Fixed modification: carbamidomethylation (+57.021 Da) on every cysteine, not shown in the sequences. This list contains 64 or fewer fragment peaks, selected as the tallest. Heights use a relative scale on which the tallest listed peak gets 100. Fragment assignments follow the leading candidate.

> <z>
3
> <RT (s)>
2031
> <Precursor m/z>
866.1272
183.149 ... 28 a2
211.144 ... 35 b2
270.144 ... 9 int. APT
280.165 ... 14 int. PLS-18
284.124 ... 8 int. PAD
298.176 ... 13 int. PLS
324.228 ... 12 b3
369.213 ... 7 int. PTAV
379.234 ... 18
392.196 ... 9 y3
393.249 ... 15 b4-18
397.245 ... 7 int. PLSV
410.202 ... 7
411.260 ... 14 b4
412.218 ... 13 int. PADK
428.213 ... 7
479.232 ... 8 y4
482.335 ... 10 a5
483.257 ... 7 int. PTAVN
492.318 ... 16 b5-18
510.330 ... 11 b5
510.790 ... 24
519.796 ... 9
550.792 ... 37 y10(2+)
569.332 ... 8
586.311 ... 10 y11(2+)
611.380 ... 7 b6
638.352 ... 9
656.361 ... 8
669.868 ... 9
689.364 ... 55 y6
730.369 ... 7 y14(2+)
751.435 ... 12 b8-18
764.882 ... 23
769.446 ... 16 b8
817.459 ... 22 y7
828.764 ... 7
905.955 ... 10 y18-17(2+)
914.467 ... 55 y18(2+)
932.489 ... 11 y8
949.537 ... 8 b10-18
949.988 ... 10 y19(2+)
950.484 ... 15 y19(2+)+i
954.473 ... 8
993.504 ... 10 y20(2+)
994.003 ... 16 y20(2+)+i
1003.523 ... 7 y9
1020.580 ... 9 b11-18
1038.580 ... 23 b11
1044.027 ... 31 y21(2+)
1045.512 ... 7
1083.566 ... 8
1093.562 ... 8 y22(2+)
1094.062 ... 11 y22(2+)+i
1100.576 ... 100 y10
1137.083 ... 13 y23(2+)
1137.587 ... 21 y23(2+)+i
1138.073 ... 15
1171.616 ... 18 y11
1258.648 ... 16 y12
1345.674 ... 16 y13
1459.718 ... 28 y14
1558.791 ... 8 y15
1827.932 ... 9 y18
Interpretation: LPLSVTSAPTAVNSSAPADKPLSNMK (0.98)
PTMs: none
Calculated monoisotopic mass: 2595.3578 Da
Precursor error: +0.8 ppm
Bonds covered: 19 of 25
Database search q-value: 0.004
Protein: Poly [ADP-ribose] polymerase (Parp1, Q921K2)
Protein positions: 370-395
Organism: Mus musculus
Neutral mass: 2595.360 Da
Order taken from the database: L1-P2, P9-A11, P21-L22, N24-K26

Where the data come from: The biological source of the sample is Mus musculus. Experimental condition: strain: B16F10; material: cells; genotype: stable expression of TurboID-MFN2; extract: streptavidin pull-down of biotinylated proteins. The sample was digested using trypsin. Fragmentation was carried out by HCD, with Q Exactive as the instrument.